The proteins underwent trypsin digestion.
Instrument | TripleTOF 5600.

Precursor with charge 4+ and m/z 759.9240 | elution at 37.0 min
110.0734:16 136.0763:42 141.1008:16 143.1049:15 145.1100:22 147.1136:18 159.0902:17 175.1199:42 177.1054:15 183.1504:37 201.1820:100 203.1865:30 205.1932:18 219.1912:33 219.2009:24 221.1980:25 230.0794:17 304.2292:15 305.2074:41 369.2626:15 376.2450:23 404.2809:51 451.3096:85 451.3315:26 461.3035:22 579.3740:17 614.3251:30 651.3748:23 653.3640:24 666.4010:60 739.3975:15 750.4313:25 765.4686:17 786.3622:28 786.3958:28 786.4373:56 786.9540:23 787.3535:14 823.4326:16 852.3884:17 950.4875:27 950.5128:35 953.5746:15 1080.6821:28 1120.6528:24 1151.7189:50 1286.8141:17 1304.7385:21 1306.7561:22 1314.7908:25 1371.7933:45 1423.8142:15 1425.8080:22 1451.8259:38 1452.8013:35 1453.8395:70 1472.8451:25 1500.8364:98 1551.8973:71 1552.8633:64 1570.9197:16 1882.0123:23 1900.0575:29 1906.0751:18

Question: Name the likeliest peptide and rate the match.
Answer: [iTRAQ8plex]-K[iTRAQ8plex]TIEAYGEAVNDLATSVSQK[iTRAQ8plex]
How sure: very strong
Also possible: none

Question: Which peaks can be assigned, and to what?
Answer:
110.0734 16 ?
136.0763 42 Imm-Y
141.1008 16 ?
143.1049 15 ?
145.1100 22 ?
147.1136 18 ?
159.0902 17 ?
175.1199 42 ?
177.1054 15 ?
183.1504 37 ?
201.1820 100 ?
203.1865 30 ?
205.1932 18 ?
219.1912 33 ?
219.2009 24 ?
221.1980 25 ?
230.0794 17 ?
304.2292 15 ?
305.2074 41 ?
369.2626 15 b1^2
376.2450 23 ?
404.2809 51 ?
451.3096 85 y1
451.3315 26 ?
461.3035 22 ?
579.3740 17 y2
614.3251 30 ?
651.3748 23 ?
653.3640 24 ?
666.4010 60 y3
739.3975 15 ?
750.4313 25 ?
765.4686 17 y4
786.3622 28 ?
786.3958 28 ?
786.4373 56 b9^2
786.9540 23 ?
787.3535 14 ?
823.4326 16 ?
852.3884 17 ?
950.4875 27 ?
950.5128 35 b12^2
953.5746 15 y6
1080.6821 28 b4
1120.6528 24 y8-17
1151.7189 50 b5
1286.8141 17 ?
1304.7385 21 ?
1306.7561 22 ?
1314.7908 25 b6
1371.7933 45 b7
1423.8142 15 ?
1425.8080 22 ?
1451.8259 38 ?
1452.8013 35 ?
1453.8395 70 ?
1472.8451 25 a8
1500.8364 98 b8
1551.8973 71 ?
1552.8633 64 ?
1570.9197 16 ?
1882.0123 23 b12-18
1900.0575 29 b12
1906.0751 18 ?